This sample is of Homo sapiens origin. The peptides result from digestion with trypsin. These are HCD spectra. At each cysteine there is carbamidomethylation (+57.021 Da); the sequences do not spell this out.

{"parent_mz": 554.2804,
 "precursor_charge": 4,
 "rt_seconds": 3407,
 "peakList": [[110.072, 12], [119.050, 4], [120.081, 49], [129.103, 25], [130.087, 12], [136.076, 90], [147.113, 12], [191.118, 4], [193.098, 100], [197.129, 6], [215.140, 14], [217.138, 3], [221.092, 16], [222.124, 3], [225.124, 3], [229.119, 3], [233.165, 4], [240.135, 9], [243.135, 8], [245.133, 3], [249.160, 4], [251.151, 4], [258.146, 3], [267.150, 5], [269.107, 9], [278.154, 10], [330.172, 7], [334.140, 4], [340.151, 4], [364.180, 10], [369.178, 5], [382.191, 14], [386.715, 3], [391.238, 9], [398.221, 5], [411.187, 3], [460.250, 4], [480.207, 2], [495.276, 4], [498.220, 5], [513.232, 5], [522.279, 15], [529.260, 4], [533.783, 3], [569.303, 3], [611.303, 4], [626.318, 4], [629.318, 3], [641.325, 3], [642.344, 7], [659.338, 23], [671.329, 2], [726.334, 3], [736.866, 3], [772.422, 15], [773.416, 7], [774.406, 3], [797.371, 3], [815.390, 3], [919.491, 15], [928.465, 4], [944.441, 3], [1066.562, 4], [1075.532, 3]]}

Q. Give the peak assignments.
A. 110.072 immonium H, 120.081 immonium F, 129.103 y1-18, 130.087 y1-17, 136.076 immonium Y, 147.113 y1, 193.098 a2, 215.140 internal IE-28, 217.138 internal ML-28, 221.092 b2, 225.124 internal IE-18, 229.119 internal LD, 243.135 internal IE, 245.133 internal ML, 251.151 internal LH, 258.146 y6(3+), 269.107 internal HM, 278.154 y2, 330.172 y5(2+), 334.140 internal DAF, 382.191 internal LHM, 386.715 y6(2+), 391.238 y3, 398.221 internal FLH, 460.250 y7(2+), 495.276 internal LHML, 513.232 internal HMLM, 522.279 y4, 529.260 internal FLHM, 533.783 y8(2+), 569.303 y9(2+), 659.338 y5, 772.422 y6, 919.491 y7, 1066.562 y8

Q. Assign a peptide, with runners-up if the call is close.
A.
1) GYIEEKELDAFFLHMLMK (confident)

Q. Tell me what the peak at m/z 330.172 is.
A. m/z 330.172, ion y5(2+), the last 5 residues (HMLMK), charge 2+.

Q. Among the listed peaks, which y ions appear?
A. y1, y2, y3, y4, y5, y6, y7, y8 and y9.

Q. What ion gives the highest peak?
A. m/z 193.098: a2, the first 2 residues (GY), charge 1+, minus CO.

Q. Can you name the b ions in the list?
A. b2.